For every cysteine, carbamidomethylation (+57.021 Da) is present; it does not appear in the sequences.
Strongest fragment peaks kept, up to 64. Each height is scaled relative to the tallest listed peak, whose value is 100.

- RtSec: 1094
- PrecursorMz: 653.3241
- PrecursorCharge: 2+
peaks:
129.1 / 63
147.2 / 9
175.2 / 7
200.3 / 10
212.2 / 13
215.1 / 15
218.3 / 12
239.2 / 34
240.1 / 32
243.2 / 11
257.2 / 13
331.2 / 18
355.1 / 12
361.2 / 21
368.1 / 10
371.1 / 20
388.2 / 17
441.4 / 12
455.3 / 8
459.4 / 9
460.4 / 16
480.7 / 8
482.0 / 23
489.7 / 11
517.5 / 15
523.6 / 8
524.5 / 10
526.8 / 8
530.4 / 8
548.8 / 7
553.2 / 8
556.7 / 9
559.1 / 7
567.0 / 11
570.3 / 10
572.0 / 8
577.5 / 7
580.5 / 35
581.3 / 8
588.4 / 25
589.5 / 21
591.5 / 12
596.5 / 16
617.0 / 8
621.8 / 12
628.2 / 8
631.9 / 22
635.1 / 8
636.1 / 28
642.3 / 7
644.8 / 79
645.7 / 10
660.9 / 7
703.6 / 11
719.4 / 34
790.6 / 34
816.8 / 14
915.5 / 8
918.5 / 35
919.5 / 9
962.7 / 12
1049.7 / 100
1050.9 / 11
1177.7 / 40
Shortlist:
1. KQMQAMQVGER - 0.99
Mods: none
Precursor error: +0.6 ppm
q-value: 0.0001
Precursor neutral mass: 1304.634 Da
Residues the ladder does not order: G9-E10
Fragment ions: 175.2: y1+; 361.2: y3+; 460.4: y4+; 588.4: y5+; 719.4: y6+; 790.6: y7+; 918.5: y8+; 1049.7: y9+; 1177.7: y10+; 257.2: b2+; 388.2: b3+; 580.5: y10-H2O++; 239.2: b2-H2O+; 570.3: b5-NH3+ or y5-H2O+; 644.8: precursor-H2O++; 919.5: y8+ M+1; 1050.9: y9+ M+1

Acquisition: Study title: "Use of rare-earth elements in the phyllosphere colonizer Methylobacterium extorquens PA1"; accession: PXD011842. This sample is of Methylorubrum extorquens PA1 origin. Sample conditions: strain: PA1; material: bacterial cells. The digestion used trypsin. The fragmentation method was HCD, and the measurements were made on Orbitrap Fusion. Expect fragment mass errors of up to 0.5 m/z.